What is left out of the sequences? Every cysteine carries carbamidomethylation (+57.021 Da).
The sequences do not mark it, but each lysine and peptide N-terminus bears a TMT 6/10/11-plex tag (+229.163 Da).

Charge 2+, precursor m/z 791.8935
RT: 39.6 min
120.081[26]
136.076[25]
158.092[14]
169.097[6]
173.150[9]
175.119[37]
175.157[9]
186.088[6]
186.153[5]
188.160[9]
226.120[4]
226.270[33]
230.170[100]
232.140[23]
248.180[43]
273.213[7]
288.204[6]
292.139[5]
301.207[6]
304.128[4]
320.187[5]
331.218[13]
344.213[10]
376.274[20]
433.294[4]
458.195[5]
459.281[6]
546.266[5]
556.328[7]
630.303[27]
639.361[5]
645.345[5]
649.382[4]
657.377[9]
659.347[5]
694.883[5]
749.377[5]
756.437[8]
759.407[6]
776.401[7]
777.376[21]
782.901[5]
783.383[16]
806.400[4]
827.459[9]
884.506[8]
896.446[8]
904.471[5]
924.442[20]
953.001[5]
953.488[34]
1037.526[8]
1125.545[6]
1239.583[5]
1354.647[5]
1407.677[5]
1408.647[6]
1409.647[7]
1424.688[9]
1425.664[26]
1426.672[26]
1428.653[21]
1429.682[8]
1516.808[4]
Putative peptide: NNGDFFIANEGR
Probability correct: 0.99
Modified residues: only the fixed ones
Molecular formula: C66[13C]4H104N19[15N]O22
Mass error: -0.9 ppm
Intensity explained: 49%
Bond coverage: 8 of 11
Species: Homo sapiens
Observed mass: 1581.772 Da
Annotated peaks:
175.12,y1+
232.14,y2+
546.27,y5+
659.35,y6+
806.40,y7+
953.49,y8+
1125.55,y10+
1239.58,y11+
344.21,b1+
630.30,b4+
777.38,b5+
924.44,b6+
1037.53,b7+
1408.65,b11+
158.09,y1-NH3+
458.20,y4-NH3+
749.38,a5+
896.45,a6+
782.90,prec-H2O++
783.38,prec-NH3++
120.08,imm. F
230.17,cleaved tag
1409.65,b11+ M+1

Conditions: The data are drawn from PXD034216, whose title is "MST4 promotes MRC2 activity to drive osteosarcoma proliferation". The origin of the sample is Homo sapiens. Sample conditions: strain: SaOS-2; material: osteosarcoma cells; tmt mix: MST4 overexpression and empty vector control, three replicates each. The protease here was trypsin. MS instrument: Orbitrap Fusion | fragmentation: HCD.